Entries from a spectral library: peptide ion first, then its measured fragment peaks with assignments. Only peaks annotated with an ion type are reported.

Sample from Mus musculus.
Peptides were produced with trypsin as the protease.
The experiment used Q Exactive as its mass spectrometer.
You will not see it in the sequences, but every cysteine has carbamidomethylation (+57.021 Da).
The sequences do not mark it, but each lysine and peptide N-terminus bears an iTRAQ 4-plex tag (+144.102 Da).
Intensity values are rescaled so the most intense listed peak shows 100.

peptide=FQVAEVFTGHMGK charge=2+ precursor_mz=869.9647
110.071 37 Imm-H
120.081 19 Imm-F
145.109 66 tag ion
291.215 100 y1
292.178 50 b1
348.236 80 y2
420.233 74 b2
479.277 62 y3
519.304 53 b3
590.341 36 b4
616.336 31 y4
673.361 24 y5
719.384 44 b5
774.402 33 y6
818.454 18 b6
921.472 27 y7
1220.625 14 y10
How sure: 0.99

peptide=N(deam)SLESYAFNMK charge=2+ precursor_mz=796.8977
120.081 28 Imm-F
136.076 36 Imm-Y
145.108 47 tag ion
260.136 53 b1
291.215 100 y1
347.168 51 b2
422.255 59 y2
432.258 24 a3
442.242 14 b3-H2O
460.253 26 b3
536.297 47 y3
561.302 13 a4
589.295 40 b4
658.317 24 b5-H2O
676.327 34 b5
683.368 37 y4
754.405 27 y5
821.379 15 b6-H2O
839.390 17 b6
910.428 26 b7
917.469 14 y6
1004.498 19 y7
How sure: 0.99

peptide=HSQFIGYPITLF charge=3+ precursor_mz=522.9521
120.081 100 Imm-F
136.076 94 Imm-Y
145.108 13 tag ion
166.086 37 y1
183.149 39 int(PI-CO)
187.144 24 int(IT-CO)
197.129 9 int(IT-H2O)
211.144 13 int(PI)
215.139 13 int(IT)
279.170 11 y2
294.181 45 int(PIT-H2O)
312.191 17 int(PIT)
407.720 23 b6^2+
475.254 8 int(YPIT)
497.258 23 b3
616.335 18 a4
644.327 47 b4
757.412 21 b5
814.433 80 b6
949.503 24 a7
977.497 32 b7
How sure: 0.99